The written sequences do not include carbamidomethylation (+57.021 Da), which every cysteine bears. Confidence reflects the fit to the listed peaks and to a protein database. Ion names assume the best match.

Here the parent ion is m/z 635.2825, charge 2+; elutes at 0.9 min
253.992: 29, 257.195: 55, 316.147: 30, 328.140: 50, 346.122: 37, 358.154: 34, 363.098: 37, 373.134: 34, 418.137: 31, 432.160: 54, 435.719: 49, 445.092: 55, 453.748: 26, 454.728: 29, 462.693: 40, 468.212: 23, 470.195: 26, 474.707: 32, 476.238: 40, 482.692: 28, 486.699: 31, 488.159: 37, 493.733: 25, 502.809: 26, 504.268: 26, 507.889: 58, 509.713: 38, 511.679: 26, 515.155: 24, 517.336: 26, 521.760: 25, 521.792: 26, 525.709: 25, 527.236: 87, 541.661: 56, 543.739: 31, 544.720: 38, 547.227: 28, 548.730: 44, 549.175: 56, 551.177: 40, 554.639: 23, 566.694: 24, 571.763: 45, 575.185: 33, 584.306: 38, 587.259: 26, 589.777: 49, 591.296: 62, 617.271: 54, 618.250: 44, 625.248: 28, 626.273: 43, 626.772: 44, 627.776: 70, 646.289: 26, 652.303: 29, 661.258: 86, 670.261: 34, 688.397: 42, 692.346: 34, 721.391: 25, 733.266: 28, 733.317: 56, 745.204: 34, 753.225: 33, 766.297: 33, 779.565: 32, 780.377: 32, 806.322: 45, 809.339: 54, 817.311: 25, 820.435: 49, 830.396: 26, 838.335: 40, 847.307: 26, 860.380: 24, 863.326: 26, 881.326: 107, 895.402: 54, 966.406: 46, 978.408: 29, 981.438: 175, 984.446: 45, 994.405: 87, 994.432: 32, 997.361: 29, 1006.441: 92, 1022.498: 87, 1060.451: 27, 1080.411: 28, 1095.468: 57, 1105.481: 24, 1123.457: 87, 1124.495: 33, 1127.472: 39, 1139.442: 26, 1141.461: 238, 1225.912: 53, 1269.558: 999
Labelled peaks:
1269.558 parent
1141.461 y10
981.438 y9
881.326 b8
994.405 b9
1123.457 b10
661.258 b6-H2O
591.296 y5
432.160 b8-H2O²⁺
626.772 parent-NH3²⁺
626.273 parent-H2O²⁺
363.098 int(CSD)
692.346 y6
358.154 b3-H2O
766.297 b7
316.147 int(SDL)
504.268 y4
863.326 b8-H2O
Interpretation: KCSDSTSDLEK
Estimated confidence: secure, 99%
Not ruled out: none in contention
Calculated monoisotopic mass: 1268.5554 Da | Error: -3.9 ppm | Share of listed intensity explained: 41% | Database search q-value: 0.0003 | Observed mass: 1268.550 Da | Residues the ladder does not order: S3-S5

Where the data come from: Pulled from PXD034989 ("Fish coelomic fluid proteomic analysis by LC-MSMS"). Enzymatic digestion was performed using trypsin. Acquisition was done on timsTOF Pro.